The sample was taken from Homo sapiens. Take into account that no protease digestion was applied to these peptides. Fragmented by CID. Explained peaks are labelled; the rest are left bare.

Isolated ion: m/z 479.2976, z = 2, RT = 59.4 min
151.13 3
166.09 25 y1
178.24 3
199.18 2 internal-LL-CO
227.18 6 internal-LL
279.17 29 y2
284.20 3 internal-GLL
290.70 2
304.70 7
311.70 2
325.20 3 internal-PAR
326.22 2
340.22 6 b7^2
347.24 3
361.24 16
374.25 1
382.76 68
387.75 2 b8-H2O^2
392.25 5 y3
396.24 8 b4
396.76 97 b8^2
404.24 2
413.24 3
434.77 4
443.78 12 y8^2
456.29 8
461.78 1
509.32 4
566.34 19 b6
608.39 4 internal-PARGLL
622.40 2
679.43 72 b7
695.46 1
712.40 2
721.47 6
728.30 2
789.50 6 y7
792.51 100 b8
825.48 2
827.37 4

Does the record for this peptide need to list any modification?
None to report.

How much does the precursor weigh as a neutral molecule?
Using (m/z − 1.00728) × 2, the mass is 956.581 Da.

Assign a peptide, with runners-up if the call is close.
APARGLLLF
Conf.: strong, 95%
Runners-up: none

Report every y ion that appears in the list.
y1, y2, y3, y7 and y8.

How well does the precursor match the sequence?
Since the calculated m/z is 479.2976, the error works out to -0.1 ppm.

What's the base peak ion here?
Assignment for m/z 792.51: b8, i.e. the first 8 residues (APARGLLL), charge 1+.

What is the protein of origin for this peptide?
Spastin (SPAST, Q9UBP0), residues 373 to 381.